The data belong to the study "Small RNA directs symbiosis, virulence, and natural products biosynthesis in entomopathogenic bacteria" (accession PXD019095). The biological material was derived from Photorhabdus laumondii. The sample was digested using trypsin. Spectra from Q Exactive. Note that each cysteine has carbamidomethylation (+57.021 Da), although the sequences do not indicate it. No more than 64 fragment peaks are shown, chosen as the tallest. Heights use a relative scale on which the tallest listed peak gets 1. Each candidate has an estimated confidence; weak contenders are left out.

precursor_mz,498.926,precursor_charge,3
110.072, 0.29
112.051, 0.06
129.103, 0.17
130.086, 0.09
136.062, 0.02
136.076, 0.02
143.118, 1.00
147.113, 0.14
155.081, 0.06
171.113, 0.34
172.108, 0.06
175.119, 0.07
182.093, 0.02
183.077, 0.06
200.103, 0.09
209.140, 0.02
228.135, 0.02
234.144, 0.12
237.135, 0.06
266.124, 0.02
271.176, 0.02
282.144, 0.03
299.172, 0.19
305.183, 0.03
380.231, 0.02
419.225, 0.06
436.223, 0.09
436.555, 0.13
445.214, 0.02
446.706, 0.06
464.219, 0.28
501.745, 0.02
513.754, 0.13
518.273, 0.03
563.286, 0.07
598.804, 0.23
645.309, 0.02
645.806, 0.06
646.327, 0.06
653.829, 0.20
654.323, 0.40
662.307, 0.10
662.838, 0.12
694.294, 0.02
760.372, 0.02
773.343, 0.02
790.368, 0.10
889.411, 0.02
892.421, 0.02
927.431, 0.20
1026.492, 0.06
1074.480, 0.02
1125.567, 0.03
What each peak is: 147.113 (y(1) +K); 234.144 (y(2) +S); 305.183 (y(3) +A); 419.225 (y(4) +N); 662.307 (y(6) +NE); 790.368 (y(7) +Q); 927.431 (y(8) +H); 464.219 (y(8)^2+); 1026.492 (y(9) +V); 513.754 (y(9)^2+); 1125.567 (y(10) +V); 563.286 (y(10)^2+); 598.804 (y(11)^2+ +A); 662.838 (y(12)^2+ +Q); 171.113 (b(2) +AV); 299.172 (b(3) +Q); 129.103 (y(1)-H2O); 130.086 (y(1)-NH3); 266.124 (y(5)-NH3^2+); 773.343 (y(7)-NH3); 653.829 (y(12)-H2O^2+); 654.323 (y(12)-NH3^2+); 282.144 (b(3)-NH3); 143.118 (a(2)); 271.176 (a(3)); 172.108 (int. QA-CO); 200.103 (int. QA); 209.140 (int. VH-CO); 228.135 (int. VQ); 237.135 (int. VH); 110.072 (H immonium)
Possible sequences: {"AVQAVVHQNENASK": 0.99}
Modified residues: none
Theoretical neutral mass: 1493.7587 Da
Share of listed intensity explained: 84%
Bond coverage: 11 of 13
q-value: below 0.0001
Source protein: 3-hydroxy-5-phosphonooxypentane-2,4-dione thiolase (lsrF, Q7N2D6)
Protein positions: 268-281
Organism: Photorhabdus laumondii
Precursor neutral mass: 1493.756 Da